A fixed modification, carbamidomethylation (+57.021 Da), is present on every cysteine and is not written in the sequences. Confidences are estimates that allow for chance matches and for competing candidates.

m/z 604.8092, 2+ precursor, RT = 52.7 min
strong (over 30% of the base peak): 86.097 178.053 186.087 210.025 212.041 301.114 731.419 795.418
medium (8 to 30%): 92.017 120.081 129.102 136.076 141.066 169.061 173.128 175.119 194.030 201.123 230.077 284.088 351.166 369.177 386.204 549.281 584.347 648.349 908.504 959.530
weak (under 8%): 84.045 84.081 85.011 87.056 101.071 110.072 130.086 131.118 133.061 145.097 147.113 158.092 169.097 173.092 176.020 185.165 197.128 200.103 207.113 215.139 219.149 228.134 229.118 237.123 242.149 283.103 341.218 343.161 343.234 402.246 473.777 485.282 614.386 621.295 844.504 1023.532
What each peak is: 175.119 is y1 +R, 402.246 is y3 +NI, 549.281 is y4 +M(ox), 648.349 is y5 +V, 795.418 is y6 +F, 908.504 is y7 +I, 1023.532 is y8 +D, 186.087 is b2 +AN, 301.114 is b3 +D, 485.282 is y4-CH4SO, 584.347 is y5-CH4SO, 731.419 is y6-CH4SO, 844.504 is y7-CH4SO, 959.530 is y8-CH4SO, 169.061 is b2-NH3, 283.103 is b3-H2O, 284.088 is b3-NH3, 158.092 is a2, 343.161 is NDI internal, 86.097 is L/I immonium, 87.056 is N immonium, 120.081 is F immonium
Peptide candidates:
1) ANDIFVM(ox)NIR	99%
Formula: C52H85N15O16S; Explained intensity: 50%; Bonds covered: 7 of 9; Organism: Porites lobata; Precursor neutral mass: 1207.604 Da; Residues the ladder does not order: A1-N2, N8-I9

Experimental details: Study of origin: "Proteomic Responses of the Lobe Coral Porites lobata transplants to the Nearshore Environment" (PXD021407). Species: Porites lobata. Experimental condition: material: coral fragment; extract: host S9 post-mitochondrial protein fraction, tryptic digest. Protease for the digest: trypsin. How were the spectra acquired? On Q Exactive, using HCD.